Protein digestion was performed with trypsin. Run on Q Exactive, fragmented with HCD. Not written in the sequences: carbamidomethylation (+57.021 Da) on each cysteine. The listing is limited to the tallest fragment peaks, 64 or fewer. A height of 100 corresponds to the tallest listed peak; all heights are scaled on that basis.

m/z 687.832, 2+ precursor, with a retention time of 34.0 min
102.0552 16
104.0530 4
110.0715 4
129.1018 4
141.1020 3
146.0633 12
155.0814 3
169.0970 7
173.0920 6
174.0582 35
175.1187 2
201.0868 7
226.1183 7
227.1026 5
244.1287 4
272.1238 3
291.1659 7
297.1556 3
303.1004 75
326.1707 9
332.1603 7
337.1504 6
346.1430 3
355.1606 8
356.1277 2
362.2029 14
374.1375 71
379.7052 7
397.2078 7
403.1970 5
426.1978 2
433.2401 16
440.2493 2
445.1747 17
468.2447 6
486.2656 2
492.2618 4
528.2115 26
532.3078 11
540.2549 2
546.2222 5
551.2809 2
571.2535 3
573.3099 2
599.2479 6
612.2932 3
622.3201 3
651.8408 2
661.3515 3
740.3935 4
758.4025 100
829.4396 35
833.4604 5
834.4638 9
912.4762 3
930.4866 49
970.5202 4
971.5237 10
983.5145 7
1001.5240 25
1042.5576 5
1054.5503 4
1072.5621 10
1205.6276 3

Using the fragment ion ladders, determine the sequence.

Charge 2+ and m/z 687.832 put the neutral mass of the precursor at 1373.649 Da.

y ions, from the C-terminus, starting at water plus a proton (19.018):
y ion 291.1659: +272.1481 = a stretch of undetermined residues
y ion 362.2029: +71.0370 = A
y ion 433.2401: +71.0372 = A
y ion 532.3078: +99.0677 = V
y ion 661.3515: +129.0437 = E
y ion 758.4025: +97.0510 = P
y ion 829.4396: +71.0371 = A
y ion 930.4866: +101.0470 = T
y ion 1001.5240: +71.0374 = A
y ion 1072.5621: +71.0381 = A
Last y ion to whole peptide (MH+): 302.09 = a stretch of undetermined residues

The b series goes from the N-terminus, and its starting value is a proton (1.007):
b1 174.0582: +173.0509 = M with the terminal +42.01
b2 303.1004: +129.0422 = E
b3 374.1375: +71.0371 = A
b4 445.1747: +71.0372 = A
b5 546.2222: +101.0475 = T

Reading, N- to C-terminus: (ac)-MEAATAPEVAA{272.1481} (unresolved stretches are given as masses).

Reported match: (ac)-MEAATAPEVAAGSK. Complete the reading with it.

272.1481 Da is GSK, whose residues add up to 272.148.
Peptide mass: 1373.650 Da (calculated).

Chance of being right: 0.99
Interpreted peaks: 102.0552 [Imm-E], 104.0530 [Imm-M], 129.1018 [y1-H2O], 141.1020 [internal AP-CO], 146.0633 [a1], 155.0814 [internal AT-H2O], 169.0970 [internal AP], 173.0920 [internal AT], 174.0582 [b1], 201.0868 [internal EA], 226.1183 [internal AAT-H2O], 227.1026 [internal PE], 244.1287 [internal AAT], 272.1238 [internal EAA], 291.1659 [y3], 303.1004 [b2], 326.1707 [internal PEV], 346.1430 [a3], 356.1277 [b3-H2O], 362.2029 [y4], 374.1375 [b3], 379.7052 [y8++], 397.2078 [internal APEV], 433.2401 [y5], 445.1747 [b4], 468.2447 [internal PEVAA], 492.2618 [y11-H2O++], 528.2115 [b5-H2O], 532.3078 [y6], 546.2222 [b5], 599.2479 [b6-H2O], 661.3515 [y7], 740.3935 [y8-H2O], 758.4025 [y8], 829.4396 [y9], 912.4762 [y10-H2O], 930.4866 [y10], 983.5145 [y11-H2O], 1001.5240 [y11], 1054.5503 [y12-H2O], 1072.5621 [y12]